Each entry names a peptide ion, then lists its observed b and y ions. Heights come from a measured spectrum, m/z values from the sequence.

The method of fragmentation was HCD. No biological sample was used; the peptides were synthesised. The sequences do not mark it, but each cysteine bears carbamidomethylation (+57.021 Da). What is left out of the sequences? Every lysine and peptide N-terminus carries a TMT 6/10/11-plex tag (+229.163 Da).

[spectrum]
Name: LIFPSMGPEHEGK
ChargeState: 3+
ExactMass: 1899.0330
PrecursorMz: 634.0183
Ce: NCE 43
#MZ,rel_int,label
343.254,74.02,b1
350.203,33.01,y4^2
376.276,21.00,y1
414.724,2.00,y5^2
433.297,100.00,y2
456.338,93.99,b2
463.251,5.00,y6^2
491.761,7.00,y7^2
557.282,2.00,y8^2
562.340,79.00,y3
600.798,1.00,y9^2
603.407,91.02,b3
649.324,4.00,y10^2
699.399,24.00,y4
722.858,1.00,y11^2
787.492,28.00,b5
828.441,8.00,y5
918.532,8.00,b6
925.494,6.00,y6
975.553,12.00,b7
982.516,6.00,y7
1113.556,1.00,y8
1200.588,2.00,y9
1201.649,4.00,b9
1297.641,2.00,y10

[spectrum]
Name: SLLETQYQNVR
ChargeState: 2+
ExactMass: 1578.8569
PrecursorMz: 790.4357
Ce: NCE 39
#MZ,rel_int,label
175.119,75.98,y1
274.187,16.00,y2
317.202,100.00,b1
388.230,12.00,y3
430.286,83.98,b2
516.289,11.00,y4
543.370,58.01,b3
672.413,77.00,b4
679.352,16.00,y5
773.461,33.01,b5
807.411,14.00,y6
901.519,52.98,b6
908.458,45.00,y7
1037.501,29.00,y8
1064.583,15.00,b7
1150.585,30.00,y9
1192.641,10.00,b8
1263.669,20.00,y10
1306.684,7.00,b9

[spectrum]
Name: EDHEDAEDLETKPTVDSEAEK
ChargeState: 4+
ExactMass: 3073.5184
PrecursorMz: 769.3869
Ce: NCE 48
#MZ,rel_int,label
306.153,39.99,b3^2
359.213,12.00,b1
370.674,23.00,b4^2
376.276,25.00,y1
428.188,100.00,b5^2
463.706,15.00,b6^2
474.240,85.01,b2
505.318,12.00,y2
528.228,4.00,b7^2
576.355,14.00,y3
585.741,10.00,b8^2
611.299,24.00,b3
705.398,2.00,y4
740.341,4.00,b4
792.430,6.00,y5
855.368,9.00,b5
907.457,3.00,y6
926.405,1.00,b6
1055.448,1.00,b7
1170.475,3.00,b8
1204.626,2.00,y9

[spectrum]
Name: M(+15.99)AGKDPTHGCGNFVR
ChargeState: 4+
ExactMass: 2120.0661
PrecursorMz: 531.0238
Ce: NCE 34
#MZ,rel_int,label
175.119,13.00,y1
431.765,2.00,b4^2
438.241,6.00,b8^3
473.719,47.00,y8^2
489.278,100.00,b5^2
510.592,3.00,b10^3
524.243,8.00,y9^2
529.599,2.00,b11^3
535.299,3.00,y4
537.805,1.00,b6^2
558.617,1.00,y13^3
567.613,8.00,b12^3
572.769,68.02,y10^2
582.297,7.00,y14^3
588.328,34.01,b7^2
592.320,15.00,y5
616.636,5.00,b13^3
649.659,3.00,b14^3
656.858,4.00,b8^2
752.351,12.00,y6
809.372,43.99,y7
946.431,6.00,y8

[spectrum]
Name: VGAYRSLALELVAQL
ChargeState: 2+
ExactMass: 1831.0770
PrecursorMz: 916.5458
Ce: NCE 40
#MZ,rel_int,label
132.102,4.00,y1
260.160,3.00,y2
329.239,5.00,b1
386.260,2.00,b2
457.297,4.00,b3
524.311,10.00,b8^2
580.853,12.00,b9^2
620.361,3.00,b4
645.374,100.00,b10^2
701.916,39.99,b11^2
751.451,13.00,b12^2
776.462,2.00,b5
786.969,5.00,b13^2
863.494,2.00,b6
976.578,2.00,b7
1047.615,4.00,b8
1160.699,3.00,b9
1289.741,22.00,b10
1402.826,6.00,b11
1501.894,2.00,b12

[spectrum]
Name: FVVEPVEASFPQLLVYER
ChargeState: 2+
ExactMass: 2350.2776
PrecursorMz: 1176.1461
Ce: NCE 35
#MZ,rel_int,label
175.119,18.99,y1
304.162,3.00,y2
377.239,77.00,b1
467.225,8.00,y3
476.307,95.02,b2
566.293,6.00,y4
575.375,66.02,b3
679.377,5.00,y5
704.418,100.00,b4
792.461,4.00,y6
801.471,8.00,b5
900.539,10.00,b6
920.520,1.00,y7
1017.573,26.00,y8
1029.582,12.00,b7
1100.619,8.00,b8
1164.641,8.00,y9
1187.651,9.00,b9
1251.673,11.00,y10
1322.710,24.00,y11
1334.719,11.00,b10
1451.753,12.00,y12
1550.821,6.00,y13
1559.831,2.00,b12
1647.874,85.01,y14
1672.915,1.00,b13
1776.917,22.00,y15
1875.985,18.99,y16
1975.053,9.00,y17

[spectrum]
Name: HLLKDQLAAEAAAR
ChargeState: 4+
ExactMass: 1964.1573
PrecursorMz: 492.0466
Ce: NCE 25
#MZ,rel_int,label
175.119,4.00,y1
194.619,1.00,y4^2
240.660,1.00,b2^2
246.156,5.00,y2
259.140,2.00,y5^2
294.659,6.00,y6^2
297.202,3.00,b3^2
317.193,14.00,y3
317.557,4.00,b4^3
330.177,3.00,y7^2
355.899,21.00,b5^3
367.229,6.00,b1
386.719,1.00,y8^2
388.230,37.01,y4
398.585,100.00,b6^3
436.280,83.01,b7^3
459.959,56.01,b8^3
475.831,7.00,b4^2
480.313,5.00,b2
483.638,15.00,b9^3
517.273,39.99,y5
526.652,9.00,b10^3
533.345,28.00,b5^2
550.331,2.00,b11^3
588.310,74.02,y6
597.374,70.02,b6^2
653.916,35.01,b7^2
659.347,54.98,y7
686.891,4.00,y11^2
689.435,28.00,b8^2
724.953,13.00,b9^2
772.431,8.00,y8
789.474,5.00,b10^2
900.490,2.00,y9

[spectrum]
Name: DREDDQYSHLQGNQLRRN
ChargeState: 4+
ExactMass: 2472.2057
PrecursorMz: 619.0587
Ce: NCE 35
#MZ,rel_int,label
251.153,3.00,b2^2
289.162,2.00,y2
315.674,3.00,b3^2
345.197,3.00,b1
373.188,39.99,b4^2
429.239,1.00,y7^2
430.701,60.99,b5^2
441.573,1.00,y11^3
459.207,5.00,b9^3
493.268,4.00,y8^2
494.730,7.00,b6^2
496.902,2.00,b10^3
539.588,5.00,b11^3
549.810,7.00,y9^2
576.262,5.00,b7^2
615.298,100.00,y15^3
618.339,8.00,y10^2
639.296,2.00,b14^3
661.855,8.00,y11^2
688.307,13.00,b9^2
710.346,2.00,y17^3
729.024,3.00,b16^3
743.387,7.00,y12^2
744.849,3.00,b10^2
807.416,17.00,y13^2
860.395,1.00,b5
864.930,7.00,y14^2

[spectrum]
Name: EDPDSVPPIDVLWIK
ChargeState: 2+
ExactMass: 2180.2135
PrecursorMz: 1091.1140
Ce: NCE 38
#MZ,rel_int,label
359.213,15.00,b1
376.276,41.99,y1
474.240,100.00,b2
489.360,29.00,y2
655.408,8.00,y9^2
675.439,29.00,y3
686.319,38.99,b4
773.352,40.99,b5
788.523,12.00,y4
872.420,36.01,b6
887.592,10.00,y5
969.473,2.00,b7
1002.619,4.00,y6
1212.755,3.00,y8
1294.636,4.00,b10
1309.808,24.00,y9
1408.877,1.00,y10
1506.789,2.00,b12